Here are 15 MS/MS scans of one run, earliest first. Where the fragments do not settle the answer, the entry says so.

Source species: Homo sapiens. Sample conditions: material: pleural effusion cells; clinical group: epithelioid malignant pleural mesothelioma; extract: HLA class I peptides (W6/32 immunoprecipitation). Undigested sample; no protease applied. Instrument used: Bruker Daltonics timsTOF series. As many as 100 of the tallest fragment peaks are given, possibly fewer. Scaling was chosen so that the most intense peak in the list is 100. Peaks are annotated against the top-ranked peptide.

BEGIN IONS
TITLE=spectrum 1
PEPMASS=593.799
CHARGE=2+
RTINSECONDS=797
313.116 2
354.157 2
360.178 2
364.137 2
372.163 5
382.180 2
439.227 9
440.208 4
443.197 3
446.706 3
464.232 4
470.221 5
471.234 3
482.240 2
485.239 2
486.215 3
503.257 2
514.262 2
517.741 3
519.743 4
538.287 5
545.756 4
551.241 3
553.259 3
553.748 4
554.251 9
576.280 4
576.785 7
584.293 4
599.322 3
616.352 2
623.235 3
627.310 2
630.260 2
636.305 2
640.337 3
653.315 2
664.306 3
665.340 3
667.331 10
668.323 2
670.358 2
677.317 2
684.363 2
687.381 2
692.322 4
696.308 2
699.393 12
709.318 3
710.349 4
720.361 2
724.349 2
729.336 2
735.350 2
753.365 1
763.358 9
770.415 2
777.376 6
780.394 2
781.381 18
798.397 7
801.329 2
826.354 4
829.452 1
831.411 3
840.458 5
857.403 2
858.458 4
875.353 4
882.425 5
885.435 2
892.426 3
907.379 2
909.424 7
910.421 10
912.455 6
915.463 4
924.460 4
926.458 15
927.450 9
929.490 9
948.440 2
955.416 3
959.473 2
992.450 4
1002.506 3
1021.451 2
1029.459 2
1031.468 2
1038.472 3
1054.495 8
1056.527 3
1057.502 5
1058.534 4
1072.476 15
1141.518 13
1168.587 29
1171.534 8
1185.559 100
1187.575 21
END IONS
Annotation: 503.257 = y4; 616.352 = y5 +L; 858.458 = y7 +KN; 929.490 = y8 +A; 1058.534 = y9 +E; 684.363 = b6; 798.397 = b7 +N; 927.450 = b8 +E; 464.232 = b8^2; 372.163 = y3-NH3; 485.239 = y4-H2O; 486.215 = y4-NH3; 599.322 = y5-NH3; 840.458 = y7-H2O; 912.455 = y8-NH3; 439.227 = b4-H2O; 440.208 = b4-NH3; 553.259 = b5-H2O; 554.251 = b5-NH3; 667.331 = b6-NH3; 780.394 = b7-H2O; 781.381 = b7-NH3; 909.424 = b8-H2O; 910.421 = b8-NH3; 1038.472 = b9-NH3; 519.743 = b9-NH3^2; 770.415 = a7; 668.323 = b6-NH3 iso1
Peptide: QEAKNLNEQL, probability 98%
PTMs: none
Share of listed intensity explained: 27%
Protein match: Baculoviral IAP repeat-containing protein 1 (NAIP, Q13075)
Residues: 398-407

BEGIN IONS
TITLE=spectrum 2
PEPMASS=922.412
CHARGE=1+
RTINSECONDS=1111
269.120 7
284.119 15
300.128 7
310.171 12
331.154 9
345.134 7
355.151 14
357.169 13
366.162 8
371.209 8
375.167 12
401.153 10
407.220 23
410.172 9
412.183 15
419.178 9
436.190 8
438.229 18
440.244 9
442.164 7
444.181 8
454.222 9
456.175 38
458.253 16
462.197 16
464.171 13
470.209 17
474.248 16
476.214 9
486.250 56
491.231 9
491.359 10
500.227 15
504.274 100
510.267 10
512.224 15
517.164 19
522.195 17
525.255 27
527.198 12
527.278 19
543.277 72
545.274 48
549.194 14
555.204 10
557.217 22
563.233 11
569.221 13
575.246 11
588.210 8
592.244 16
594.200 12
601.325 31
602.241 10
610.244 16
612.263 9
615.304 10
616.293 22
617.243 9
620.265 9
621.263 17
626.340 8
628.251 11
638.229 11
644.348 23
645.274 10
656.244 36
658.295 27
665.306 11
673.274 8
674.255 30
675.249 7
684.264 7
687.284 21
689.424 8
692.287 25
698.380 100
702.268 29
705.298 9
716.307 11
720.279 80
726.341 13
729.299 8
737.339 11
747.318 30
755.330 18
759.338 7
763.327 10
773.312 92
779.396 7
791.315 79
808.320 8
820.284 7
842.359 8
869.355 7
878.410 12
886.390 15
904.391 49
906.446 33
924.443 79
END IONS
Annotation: 486.250 = y5; 543.277 = y6 +G; 658.295 = y7 +D; 759.338 = y8 +T; 720.279 = b7; 791.315 = b8 +A; 525.255 = y6-H2O; 702.268 = b7-H2O; 773.312 = b8-H2O; 692.287 = a7; 763.327 = a8; 904.391 = precursor-H2O; 284.119 = int PGE
Peptide: YTDGPGEAL, probability 95%
PTMs: none
Share of listed intensity explained: 28%
Protein match: ATP-dependent RNA helicase DDX3Y (DDX3Y, O15523)
Residues: 241-249

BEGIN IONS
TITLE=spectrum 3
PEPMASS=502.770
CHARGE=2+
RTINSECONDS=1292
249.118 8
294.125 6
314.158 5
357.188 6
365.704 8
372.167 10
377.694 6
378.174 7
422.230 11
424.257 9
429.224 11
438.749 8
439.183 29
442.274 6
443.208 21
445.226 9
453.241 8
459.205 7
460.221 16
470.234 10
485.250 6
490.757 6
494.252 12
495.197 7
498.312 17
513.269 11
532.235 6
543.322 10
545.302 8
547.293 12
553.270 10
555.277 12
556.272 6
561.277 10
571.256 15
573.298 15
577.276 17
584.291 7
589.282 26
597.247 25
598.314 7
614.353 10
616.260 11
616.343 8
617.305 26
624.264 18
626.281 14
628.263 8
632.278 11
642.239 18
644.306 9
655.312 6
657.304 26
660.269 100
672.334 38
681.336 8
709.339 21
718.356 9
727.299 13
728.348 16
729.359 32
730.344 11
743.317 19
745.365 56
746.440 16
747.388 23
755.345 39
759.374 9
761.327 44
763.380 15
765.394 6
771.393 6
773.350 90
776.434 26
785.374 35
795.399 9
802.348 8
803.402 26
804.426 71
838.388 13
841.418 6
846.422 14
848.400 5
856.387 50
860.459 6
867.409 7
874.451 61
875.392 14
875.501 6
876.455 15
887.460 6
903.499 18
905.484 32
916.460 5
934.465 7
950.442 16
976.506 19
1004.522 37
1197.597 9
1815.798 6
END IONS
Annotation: none
Peptide: not identified

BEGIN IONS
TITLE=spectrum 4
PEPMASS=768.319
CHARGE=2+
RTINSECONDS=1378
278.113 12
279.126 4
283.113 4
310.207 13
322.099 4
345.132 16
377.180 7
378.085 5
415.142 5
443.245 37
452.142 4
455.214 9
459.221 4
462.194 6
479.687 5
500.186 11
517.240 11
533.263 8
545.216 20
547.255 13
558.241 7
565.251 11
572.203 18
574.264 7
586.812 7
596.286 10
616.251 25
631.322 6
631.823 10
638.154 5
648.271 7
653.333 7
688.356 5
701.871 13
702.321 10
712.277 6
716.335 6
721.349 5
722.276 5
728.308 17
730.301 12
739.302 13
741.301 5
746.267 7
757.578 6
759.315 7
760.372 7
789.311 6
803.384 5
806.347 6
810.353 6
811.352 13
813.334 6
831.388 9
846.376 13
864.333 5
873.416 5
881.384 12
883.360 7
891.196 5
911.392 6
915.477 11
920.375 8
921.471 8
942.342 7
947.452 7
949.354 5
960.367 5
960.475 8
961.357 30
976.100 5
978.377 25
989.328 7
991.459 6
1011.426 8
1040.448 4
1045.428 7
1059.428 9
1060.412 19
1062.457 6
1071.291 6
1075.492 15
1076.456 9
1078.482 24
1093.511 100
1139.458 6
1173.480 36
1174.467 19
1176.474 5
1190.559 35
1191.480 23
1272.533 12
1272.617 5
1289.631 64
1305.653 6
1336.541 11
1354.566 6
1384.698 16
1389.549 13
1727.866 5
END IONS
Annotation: none
Peptide: unknown

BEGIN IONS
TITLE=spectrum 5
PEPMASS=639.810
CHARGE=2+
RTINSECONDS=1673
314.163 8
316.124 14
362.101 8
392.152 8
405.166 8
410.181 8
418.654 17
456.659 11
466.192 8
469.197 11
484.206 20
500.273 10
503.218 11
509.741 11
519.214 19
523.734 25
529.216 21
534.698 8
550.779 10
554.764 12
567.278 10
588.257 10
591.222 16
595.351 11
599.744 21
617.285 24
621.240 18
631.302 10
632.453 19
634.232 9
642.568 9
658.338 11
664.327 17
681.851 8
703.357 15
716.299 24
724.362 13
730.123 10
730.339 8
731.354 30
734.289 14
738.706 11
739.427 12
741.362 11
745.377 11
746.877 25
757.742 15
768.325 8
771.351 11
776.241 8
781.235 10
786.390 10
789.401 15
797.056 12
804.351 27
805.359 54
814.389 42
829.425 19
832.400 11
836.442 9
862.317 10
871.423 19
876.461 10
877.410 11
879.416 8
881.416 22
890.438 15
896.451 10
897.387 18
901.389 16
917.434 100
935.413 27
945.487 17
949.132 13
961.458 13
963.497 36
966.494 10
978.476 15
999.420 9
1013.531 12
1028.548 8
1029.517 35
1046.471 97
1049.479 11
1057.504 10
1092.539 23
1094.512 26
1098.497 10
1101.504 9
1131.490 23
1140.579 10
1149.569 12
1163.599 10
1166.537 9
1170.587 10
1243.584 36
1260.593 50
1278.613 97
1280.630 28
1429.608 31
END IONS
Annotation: 876.461 = y8; 963.497 = y9 +S; 1092.539 = y10 +E; 316.124 = b2 +WE; 804.351 = b7; 917.434 = b8 +L; 1046.471 = b9 +E; 523.734 = b9^2; 945.487 = y9-H2O; 631.302 = precursor-NH3^2; 1278.613 = precursor
Peptide: WESKSDALETL, probability 95%
PTMs: none
Share of listed intensity explained: 25%
Protein match: Heterogeneous nuclear ribonucleoprotein L (HNRNPL, P14866)
Residues: 549-559

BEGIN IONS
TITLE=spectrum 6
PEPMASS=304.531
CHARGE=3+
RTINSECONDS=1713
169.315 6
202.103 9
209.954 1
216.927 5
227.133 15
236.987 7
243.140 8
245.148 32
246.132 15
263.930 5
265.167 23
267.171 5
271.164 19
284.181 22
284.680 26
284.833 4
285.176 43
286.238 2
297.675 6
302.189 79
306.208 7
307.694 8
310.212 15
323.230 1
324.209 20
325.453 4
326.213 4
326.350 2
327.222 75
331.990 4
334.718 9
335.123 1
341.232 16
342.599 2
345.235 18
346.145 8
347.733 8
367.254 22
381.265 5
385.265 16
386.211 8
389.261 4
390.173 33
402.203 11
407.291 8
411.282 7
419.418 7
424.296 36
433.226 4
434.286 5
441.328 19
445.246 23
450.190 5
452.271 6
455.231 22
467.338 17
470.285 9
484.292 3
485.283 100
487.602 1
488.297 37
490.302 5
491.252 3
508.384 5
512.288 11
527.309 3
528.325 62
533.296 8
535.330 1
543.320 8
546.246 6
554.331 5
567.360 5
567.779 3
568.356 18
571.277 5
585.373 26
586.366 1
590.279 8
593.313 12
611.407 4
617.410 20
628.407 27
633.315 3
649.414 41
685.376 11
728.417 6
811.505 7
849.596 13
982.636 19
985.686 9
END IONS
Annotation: none
Peptide: unassigned

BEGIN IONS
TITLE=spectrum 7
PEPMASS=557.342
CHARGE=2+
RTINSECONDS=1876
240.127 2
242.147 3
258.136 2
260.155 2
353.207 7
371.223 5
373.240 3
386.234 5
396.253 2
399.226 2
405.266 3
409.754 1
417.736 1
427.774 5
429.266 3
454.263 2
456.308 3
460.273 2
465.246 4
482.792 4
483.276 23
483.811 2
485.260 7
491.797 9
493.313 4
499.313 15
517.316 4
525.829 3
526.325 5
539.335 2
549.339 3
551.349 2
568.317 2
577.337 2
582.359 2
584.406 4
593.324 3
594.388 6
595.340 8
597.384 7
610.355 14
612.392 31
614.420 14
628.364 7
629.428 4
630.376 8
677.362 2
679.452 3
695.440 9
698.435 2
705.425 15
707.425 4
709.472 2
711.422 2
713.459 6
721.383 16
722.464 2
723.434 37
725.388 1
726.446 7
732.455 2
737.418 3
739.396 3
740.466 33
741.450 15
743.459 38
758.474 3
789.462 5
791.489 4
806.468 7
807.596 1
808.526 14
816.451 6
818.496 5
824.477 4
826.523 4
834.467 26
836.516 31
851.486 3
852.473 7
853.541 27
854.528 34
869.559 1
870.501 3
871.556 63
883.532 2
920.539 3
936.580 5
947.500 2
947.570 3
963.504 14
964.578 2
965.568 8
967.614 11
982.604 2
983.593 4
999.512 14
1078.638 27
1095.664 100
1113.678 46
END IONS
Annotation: none
Peptide: no peptide assigned

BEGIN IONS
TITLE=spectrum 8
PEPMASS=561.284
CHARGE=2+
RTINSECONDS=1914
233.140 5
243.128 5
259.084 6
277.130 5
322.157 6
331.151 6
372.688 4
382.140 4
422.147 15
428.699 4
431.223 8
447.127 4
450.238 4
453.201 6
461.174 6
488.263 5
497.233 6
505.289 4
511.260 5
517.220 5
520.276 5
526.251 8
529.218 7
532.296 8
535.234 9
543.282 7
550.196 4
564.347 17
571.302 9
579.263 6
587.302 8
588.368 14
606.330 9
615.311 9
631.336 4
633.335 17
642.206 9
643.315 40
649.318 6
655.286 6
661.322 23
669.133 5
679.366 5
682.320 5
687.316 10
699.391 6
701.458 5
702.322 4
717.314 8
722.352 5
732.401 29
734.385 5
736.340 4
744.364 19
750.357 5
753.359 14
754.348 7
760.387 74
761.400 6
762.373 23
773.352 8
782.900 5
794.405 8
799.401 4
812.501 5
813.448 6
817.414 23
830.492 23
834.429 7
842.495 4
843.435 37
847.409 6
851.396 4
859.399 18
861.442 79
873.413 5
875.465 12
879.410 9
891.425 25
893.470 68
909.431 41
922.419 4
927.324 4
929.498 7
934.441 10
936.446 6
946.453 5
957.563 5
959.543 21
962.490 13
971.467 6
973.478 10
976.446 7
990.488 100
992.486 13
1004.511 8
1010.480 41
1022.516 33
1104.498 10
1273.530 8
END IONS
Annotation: 893.470 = y7; 1022.516 = y8 +E; 532.296 = b4; 661.322 = b5 +E; 760.387 = b6 +V; 861.442 = b7 +T; 431.223 = b7^2; 990.488 = b8 +E; 243.128 = y2-H2O; 875.465 = y7-H2O; 1004.511 = y8-H2O; 643.315 = b5-H2O; 322.157 = b5-H2O^2; 843.435 = b7-H2O; 973.478 = b8-NH3; 633.335 = a5; 732.401 = a6; 962.490 = a8; 761.400 = b6 iso1
Peptide: VEFREVTEL, probability 90%
PTMs: none
Share of listed intensity explained: 45%
Protein match: Transcription initiation factor IIA subunit 2 (GTF2A2, P52657)
Residues: 79-87
Further peaks fit a co-eluting peptide: YEEILNTKL, charge 2, m/z 561.80; its peaks: 422.147 = b3; 535.234 = b4; 588.368 = y5; 701.458 = y6; 762.373 = b6; 830.492 = y7; 959.543 = y8

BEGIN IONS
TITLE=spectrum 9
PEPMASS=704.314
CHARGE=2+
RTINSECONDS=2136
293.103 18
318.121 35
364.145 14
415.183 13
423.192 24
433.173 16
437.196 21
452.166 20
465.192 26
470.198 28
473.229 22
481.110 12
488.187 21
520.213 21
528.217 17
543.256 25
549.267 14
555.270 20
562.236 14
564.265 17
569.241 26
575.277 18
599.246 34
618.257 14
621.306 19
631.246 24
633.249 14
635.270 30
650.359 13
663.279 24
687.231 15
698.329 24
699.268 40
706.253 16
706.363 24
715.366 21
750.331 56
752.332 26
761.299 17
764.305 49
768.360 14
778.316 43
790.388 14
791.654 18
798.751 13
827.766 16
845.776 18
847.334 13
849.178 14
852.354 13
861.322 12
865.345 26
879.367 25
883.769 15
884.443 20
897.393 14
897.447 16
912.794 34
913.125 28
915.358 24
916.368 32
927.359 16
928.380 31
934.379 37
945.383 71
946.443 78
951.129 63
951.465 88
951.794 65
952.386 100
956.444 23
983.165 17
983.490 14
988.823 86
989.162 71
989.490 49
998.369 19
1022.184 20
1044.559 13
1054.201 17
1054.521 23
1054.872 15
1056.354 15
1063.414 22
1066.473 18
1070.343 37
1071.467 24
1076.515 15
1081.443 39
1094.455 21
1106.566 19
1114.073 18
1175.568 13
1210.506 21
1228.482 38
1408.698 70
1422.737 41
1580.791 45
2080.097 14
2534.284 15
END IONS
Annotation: none
Peptide: unknown

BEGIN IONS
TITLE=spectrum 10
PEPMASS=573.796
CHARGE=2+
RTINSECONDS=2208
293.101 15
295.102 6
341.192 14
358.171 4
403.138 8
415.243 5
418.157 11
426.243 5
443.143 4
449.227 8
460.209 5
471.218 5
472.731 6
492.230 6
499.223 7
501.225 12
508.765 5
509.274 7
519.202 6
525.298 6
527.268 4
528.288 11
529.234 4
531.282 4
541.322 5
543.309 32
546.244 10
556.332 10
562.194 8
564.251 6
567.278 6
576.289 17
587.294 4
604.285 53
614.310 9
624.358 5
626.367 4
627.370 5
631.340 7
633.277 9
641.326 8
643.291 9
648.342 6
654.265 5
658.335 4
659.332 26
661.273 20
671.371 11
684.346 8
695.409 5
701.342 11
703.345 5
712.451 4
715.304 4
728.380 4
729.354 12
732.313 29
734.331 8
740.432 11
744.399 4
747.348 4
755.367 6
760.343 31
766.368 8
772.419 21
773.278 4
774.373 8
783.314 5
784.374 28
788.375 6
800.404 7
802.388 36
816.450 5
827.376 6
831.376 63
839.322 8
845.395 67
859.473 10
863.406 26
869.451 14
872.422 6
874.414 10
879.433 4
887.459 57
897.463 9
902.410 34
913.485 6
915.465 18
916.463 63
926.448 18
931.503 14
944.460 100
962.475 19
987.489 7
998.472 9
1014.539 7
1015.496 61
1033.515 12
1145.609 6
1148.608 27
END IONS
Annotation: none
Peptide: unknown

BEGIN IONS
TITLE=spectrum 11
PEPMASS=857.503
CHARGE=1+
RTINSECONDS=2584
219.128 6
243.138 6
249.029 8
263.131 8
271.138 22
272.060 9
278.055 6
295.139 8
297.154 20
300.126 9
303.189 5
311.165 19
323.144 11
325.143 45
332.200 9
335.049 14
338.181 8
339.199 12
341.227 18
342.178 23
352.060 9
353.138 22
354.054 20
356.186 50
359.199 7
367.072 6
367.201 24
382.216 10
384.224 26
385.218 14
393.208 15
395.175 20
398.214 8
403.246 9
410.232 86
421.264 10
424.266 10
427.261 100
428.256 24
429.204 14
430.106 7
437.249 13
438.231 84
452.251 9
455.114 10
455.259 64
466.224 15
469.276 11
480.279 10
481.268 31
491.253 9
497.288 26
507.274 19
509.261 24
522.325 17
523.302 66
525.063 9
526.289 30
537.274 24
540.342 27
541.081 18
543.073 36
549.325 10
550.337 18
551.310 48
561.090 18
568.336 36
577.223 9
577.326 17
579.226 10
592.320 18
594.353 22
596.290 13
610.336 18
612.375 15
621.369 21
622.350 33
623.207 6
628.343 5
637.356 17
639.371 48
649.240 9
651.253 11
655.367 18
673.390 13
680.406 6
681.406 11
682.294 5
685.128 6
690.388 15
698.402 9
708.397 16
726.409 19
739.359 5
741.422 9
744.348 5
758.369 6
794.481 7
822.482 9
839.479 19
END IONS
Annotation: 219.128 = y2 +SL; 403.246 = y4 +LA; 673.390 = y7 +NGV; 356.186 = b4; 455.259 = b5 +V; 568.336 = b6 +L; 639.371 = b7 +A; 726.409 = b8 +S; 655.367 = y7-H2O; 338.181 = b4-H2O; 437.249 = b5-H2O; 438.231 = b5-NH3; 550.337 = b6-H2O; 551.310 = b6-NH3; 621.369 = b7-H2O; 622.350 = b7-NH3; 708.397 = b8-H2O; 427.261 = a5; 540.342 = a6; 698.402 = a8; 839.479 = precursor-H2O; 271.138 = int NGV; 384.224 = int NGVL
Peptide: LANGVLASL, probability 80% / ALGNVISAL, probability 15%

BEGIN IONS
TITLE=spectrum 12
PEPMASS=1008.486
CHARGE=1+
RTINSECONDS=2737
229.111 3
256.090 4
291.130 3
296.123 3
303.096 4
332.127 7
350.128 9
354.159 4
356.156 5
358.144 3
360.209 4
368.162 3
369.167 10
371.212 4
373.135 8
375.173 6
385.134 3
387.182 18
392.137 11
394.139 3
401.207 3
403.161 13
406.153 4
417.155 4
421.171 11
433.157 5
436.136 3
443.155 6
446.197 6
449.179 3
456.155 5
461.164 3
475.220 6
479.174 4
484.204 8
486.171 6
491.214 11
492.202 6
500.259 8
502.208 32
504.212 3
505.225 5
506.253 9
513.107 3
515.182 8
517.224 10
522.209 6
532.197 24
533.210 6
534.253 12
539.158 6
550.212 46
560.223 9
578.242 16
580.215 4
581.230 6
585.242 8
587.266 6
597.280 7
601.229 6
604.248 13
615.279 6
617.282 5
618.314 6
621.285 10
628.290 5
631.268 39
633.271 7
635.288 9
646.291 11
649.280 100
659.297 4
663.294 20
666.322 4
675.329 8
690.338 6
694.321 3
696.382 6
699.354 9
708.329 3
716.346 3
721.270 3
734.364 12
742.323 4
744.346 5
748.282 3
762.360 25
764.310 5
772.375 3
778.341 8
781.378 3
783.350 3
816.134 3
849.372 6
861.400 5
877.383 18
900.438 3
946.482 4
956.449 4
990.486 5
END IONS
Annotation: 360.209 = y3 +IDL; 229.111 = b2 +VE; 491.214 = b4 +FD; 578.242 = b5 +S; 649.280 = b6 +A; 762.360 = b7 +I; 877.383 = b8 +D; 500.259 = y5-H2O; 560.223 = b5-H2O; 631.268 = b6-H2O; 744.346 = b7-H2O; 621.285 = a6; 734.364 = a7; 990.486 = precursor-H2O; 332.127 = int FDS-H2O; 350.128 = int FDS; 387.182 = int DSAI; 392.137 = int EFD; 421.171 = int FDSA; 479.174 = int EFDS
Peptide: VEFDSAIDL, probability 95%
PTMs: none
Share of listed intensity explained: 38%
Protein match: Trifunctional purine biosynthetic protein adenosine-3 (GART, P22102)
Residues: 872-880

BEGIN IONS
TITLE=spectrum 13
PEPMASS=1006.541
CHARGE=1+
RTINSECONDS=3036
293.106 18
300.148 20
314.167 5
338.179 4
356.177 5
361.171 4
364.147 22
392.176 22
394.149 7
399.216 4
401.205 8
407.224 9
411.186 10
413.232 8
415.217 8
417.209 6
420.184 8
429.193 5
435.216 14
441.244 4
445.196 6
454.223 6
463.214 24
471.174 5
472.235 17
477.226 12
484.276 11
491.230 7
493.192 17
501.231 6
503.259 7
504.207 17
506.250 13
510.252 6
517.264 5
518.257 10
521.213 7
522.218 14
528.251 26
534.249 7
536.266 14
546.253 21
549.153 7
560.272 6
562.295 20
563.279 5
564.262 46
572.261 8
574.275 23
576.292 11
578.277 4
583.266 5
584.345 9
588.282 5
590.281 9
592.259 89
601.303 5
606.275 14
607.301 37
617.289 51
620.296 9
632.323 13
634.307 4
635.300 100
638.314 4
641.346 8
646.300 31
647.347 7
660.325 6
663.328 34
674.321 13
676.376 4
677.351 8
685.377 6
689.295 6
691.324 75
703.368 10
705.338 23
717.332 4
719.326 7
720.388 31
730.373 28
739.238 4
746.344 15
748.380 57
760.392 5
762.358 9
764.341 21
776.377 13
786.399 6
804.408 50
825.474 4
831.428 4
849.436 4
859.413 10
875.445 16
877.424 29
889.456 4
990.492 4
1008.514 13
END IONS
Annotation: 293.106 = b2 +YE; 392.176 = b3 +V; 463.214 = b4 +A; 592.259 = b5 +E; 691.324 = b6 +V; 804.408 = b7 +I; 875.445 = b8 +A; 825.474 = y8-H2O; 786.399 = b7-H2O; 435.216 = a4; 564.262 = a5; 663.328 = a6; 300.148 = int EVA; 399.216 = int VAEV; 413.232 = int AEVI; 429.193 = int EVAE
Peptide: YEVAEVIAL, probability 95%
PTMs: none
Share of listed intensity explained: 29%
Protein match: Protein CutA (CUTA, O60888)
Residues: 143-151

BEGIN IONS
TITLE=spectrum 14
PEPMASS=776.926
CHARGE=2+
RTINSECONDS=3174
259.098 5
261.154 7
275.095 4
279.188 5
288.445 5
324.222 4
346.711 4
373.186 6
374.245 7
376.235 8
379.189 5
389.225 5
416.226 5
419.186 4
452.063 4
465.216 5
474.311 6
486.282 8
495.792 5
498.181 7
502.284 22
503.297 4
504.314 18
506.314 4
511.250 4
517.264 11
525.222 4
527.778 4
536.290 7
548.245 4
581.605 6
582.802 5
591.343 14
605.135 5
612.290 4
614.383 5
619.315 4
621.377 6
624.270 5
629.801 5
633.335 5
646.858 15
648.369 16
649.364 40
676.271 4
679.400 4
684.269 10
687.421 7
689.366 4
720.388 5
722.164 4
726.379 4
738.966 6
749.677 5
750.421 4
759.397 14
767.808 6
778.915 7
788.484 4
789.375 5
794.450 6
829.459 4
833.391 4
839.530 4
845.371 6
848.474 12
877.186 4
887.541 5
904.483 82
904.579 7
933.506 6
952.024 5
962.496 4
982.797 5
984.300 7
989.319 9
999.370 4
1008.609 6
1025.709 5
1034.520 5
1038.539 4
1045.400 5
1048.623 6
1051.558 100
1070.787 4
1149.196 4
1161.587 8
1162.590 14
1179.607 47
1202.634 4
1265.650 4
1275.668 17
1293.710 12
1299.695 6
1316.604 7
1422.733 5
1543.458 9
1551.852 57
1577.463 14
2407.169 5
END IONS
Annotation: none
Peptide: unassigned

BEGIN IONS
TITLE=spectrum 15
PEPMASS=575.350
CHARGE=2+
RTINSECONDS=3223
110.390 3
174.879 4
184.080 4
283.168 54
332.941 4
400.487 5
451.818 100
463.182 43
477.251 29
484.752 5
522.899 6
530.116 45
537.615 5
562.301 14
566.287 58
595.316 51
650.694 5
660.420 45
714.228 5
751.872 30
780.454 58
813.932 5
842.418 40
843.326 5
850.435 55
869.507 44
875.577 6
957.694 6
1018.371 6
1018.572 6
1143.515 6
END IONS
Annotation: none
Peptide: no peptide assigned